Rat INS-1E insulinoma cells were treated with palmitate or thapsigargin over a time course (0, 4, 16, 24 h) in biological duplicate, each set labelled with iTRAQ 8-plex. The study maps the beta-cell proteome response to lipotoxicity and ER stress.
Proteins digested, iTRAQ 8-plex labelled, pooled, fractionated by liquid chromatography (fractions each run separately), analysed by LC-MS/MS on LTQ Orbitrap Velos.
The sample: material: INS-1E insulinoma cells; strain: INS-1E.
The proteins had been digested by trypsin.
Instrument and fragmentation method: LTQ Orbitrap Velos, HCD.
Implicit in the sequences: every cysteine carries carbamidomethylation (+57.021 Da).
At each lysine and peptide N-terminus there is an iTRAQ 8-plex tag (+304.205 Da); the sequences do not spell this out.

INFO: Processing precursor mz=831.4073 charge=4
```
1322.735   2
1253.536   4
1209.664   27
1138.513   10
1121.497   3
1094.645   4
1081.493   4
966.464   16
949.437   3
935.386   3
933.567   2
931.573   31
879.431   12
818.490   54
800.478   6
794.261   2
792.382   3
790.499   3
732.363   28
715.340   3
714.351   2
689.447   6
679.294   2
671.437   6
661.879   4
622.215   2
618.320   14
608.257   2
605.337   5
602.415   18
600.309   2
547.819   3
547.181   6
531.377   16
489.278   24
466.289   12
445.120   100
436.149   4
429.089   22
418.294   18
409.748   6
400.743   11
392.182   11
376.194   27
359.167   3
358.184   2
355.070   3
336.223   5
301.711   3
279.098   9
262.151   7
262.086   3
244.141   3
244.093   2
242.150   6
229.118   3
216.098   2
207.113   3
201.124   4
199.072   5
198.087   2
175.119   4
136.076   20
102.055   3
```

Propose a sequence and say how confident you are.
LLASEIYDILQSSNM(ox)ADGDSFNEINSR, high

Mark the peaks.
  102.055 immonium E
  136.076 immonium Y
  175.119 y1
  198.087 internal QS-H2O
  201.124 internal DI-CO
  216.098 internal QS
  229.118 internal DI
  242.150 internal LQ
  244.093 internal NE
  244.141 y2-H2O
  262.086 internal NM(ox)
  262.151 y2
  279.098 internal YD
  358.184 y3-H2O
  359.167 y3-NH3
  376.194 y3
  392.182 internal IYD
  418.294 b1
  436.149 internal SSNM(ox)
  489.278 y4
  531.377 b2
  600.309 y5-H2O
  602.415 b3
  618.320 y5
  671.437 b4-H2O
  689.447 b4
  714.351 y6-H2O
  715.340 y6-NH3
  732.363 y6
  790.499 a5
  800.478 b5-H2O
  818.490 b5
  879.431 y7
  931.573 b6
  935.386 y17-H2O 2+
  949.437 y8-NH3
  966.464 y8
  1081.493 y9
  1094.645 b7
  1121.497 y10-NH3
  1138.513 y10
  1209.664 b8
  1253.536 y11
  1322.735 b9

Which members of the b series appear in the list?
b1, b2, b3, b4, b5, b6, b7, b8 and b9.

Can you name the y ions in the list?
y1, y2, y3, y4, y5, y6, y7, y8, y9, y10 and y11.